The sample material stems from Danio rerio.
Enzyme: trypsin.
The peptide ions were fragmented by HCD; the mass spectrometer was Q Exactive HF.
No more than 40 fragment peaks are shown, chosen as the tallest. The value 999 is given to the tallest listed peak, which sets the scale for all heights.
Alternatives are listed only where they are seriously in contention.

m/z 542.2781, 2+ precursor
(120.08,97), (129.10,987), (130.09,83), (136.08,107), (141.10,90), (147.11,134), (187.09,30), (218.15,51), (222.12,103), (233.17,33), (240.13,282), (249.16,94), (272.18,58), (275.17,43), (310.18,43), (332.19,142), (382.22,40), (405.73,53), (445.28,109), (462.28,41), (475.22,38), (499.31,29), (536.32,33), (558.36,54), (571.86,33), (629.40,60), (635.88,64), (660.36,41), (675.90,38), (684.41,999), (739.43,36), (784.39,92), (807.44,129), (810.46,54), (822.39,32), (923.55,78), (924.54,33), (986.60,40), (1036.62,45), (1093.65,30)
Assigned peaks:
  147.11 y1
  310.18 y2
  784.39 y6
  129.10 y1-H2O
  130.09 y1-NH3
  272.18 a2
  136.08 immonium Y
Matches:
  LWPVYDYK 90%
Molecular formula: C55H74N10O13
Precursor error: -1.9 ppm
Explained intensity: 33%
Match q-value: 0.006
Protein: Acid phosphatase type 7 (acp7, A5D6U8)
Residues: 345-352
Taxon: Danio rerio
Observed mass: 1082.542 Da
Residues the ladder does not order: L1-W2, P3-D6